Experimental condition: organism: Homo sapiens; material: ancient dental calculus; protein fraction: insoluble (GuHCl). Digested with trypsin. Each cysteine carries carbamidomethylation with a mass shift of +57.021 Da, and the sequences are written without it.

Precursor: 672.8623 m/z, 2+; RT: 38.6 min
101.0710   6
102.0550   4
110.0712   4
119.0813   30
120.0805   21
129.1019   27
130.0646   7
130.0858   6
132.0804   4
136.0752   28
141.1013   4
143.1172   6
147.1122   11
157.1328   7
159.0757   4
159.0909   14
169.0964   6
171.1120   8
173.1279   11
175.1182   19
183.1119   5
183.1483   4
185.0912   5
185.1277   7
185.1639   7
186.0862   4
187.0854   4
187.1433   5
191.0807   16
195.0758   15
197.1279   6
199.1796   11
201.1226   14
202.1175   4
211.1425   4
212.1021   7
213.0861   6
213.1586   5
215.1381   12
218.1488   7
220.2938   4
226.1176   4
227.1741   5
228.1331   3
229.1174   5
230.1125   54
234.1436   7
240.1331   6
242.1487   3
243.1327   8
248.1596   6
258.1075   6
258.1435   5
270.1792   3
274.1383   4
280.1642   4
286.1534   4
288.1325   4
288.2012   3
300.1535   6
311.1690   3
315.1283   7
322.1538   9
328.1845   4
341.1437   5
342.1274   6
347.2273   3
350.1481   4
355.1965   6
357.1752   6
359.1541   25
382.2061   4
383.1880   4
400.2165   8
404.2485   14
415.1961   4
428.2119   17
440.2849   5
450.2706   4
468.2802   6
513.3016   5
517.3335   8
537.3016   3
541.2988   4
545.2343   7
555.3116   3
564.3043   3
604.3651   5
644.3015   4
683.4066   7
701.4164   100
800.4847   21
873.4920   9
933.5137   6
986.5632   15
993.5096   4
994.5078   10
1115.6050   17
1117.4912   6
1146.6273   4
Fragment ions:
- 101.0710: imm(Q)
- 102.0550: imm(E)
- 129.1019: y1-H2O+
- 130.0858: y1-NH3+
- 147.1122: y1+
- 159.0909: imm(W)
- 202.1175: a2+
- 212.1021: b2-H2O+
- 213.0861: b2-NH3+
- 230.1125: b2+
- 234.1436: y2+
- 240.1331: internal SIG-H2O
- 258.1435: internal SIG
- 341.1437: b3-H2O+
- 342.1274: b3-NH3+
- 347.2273: y3+
- 355.1965: internal PSIG
- 359.1541: b3+
- 404.2485: y4+
- 415.1961: internal EWV
- 468.2802: internal PSIGL
- 517.3335: y5+
- 545.2343: b4+
- 555.3116: internal PSIGLS
- 604.3651: y6+
- 644.3015: b5+
- 683.4066: y7-H2O+
- 701.4164: y7+
- 800.4847: y8+
- 986.5632: y9+
- 1115.6050: y10+
Peptide matches:
1. TQEWVPSIGLSK (prob. 0.99)
Mods: none
Chemical formula: C61H97N15O19
Calculated mass: 1343.7085 Da
Error: +1.1 ppm
Matched intensity: 45%
Bonds covered: 10 of 11
Neutral mass: 1343.710 Da